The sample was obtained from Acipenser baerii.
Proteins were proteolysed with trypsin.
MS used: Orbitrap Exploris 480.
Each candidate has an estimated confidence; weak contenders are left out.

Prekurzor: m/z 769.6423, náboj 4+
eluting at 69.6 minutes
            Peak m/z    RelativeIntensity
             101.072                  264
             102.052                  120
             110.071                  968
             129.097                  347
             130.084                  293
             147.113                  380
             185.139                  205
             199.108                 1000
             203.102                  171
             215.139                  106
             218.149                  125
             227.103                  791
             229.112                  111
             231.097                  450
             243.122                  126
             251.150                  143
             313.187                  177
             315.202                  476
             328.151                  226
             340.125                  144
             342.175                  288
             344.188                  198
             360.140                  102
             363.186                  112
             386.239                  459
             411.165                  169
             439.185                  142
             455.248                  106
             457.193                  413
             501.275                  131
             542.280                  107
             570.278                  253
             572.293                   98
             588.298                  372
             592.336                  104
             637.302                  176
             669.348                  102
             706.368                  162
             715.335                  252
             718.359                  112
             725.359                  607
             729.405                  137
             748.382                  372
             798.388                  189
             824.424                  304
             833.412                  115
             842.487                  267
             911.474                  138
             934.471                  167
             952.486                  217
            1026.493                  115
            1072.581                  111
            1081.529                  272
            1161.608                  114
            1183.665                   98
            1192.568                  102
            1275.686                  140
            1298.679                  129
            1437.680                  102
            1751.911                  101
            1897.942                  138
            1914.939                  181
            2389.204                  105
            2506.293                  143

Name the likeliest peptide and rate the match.
1. PETEIVEILHHLVQNNQEQVHSDAPAK	99%

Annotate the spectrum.
y1	147.11
y2	218.15
y3	315.20
y4	386.24
y5	501.28
y6	588.30
y7	725.36
y7^2	363.19
y8	824.42
y9	952.49
y10	1081.53
y13	1437.68
y17	1914.94
y18^2	1026.49
y22	2506.29
b2	227.10
b3	328.15
b4	457.19
b5	570.28
b6	669.35
b7	798.39
b8	911.47
b10	1161.61
b11	1298.68
y9-H2O	934.47
y11-NH3	1192.57
y17-NH3	1897.94
y21-H2O	2389.20
b4-H2O	439.19
a2	199.11
a5	542.28
ET-CO internal	203.10
ET internal	231.10
LH internal	251.15
HSD internal	340.13
VQN internal	342.18
ETE internal	360.14
HSDA internal	411.17
Imm-Q	101.07
Imm-H	110.07

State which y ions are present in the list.
y1, y2, y3, y4, y5, y6, y7, y8, y9, y10, y13, y17, y18 and y22.